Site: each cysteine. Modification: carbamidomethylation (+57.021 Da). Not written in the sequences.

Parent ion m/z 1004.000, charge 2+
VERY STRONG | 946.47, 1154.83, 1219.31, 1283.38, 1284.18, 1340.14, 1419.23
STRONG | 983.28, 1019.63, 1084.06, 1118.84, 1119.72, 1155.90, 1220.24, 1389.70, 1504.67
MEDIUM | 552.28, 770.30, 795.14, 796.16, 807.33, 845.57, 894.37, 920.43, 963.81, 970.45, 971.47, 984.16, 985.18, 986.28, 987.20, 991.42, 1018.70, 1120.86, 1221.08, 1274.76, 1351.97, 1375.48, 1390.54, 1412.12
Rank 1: LFEIDPDGTVLALADMMR
How sure: 90%
Monoisotopic mass: 2005.9853 Da
Bond coverage: 6 of 17
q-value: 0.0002
Measured neutral mass: 2005.985 Da
Identified fragments: y4 at 552.28; y7 at 807.33; y8 at 920.43; y9 at 1019.63; y13 at 1389.70; y14 at 1504.67; b9-H2O at 970.45; y13 isotope at 1390.54

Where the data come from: Peptides were produced with trypsin as the protease. Spectra were acquired by CID fragmentation. MS2 resolution: low (0.5 m/z tolerance).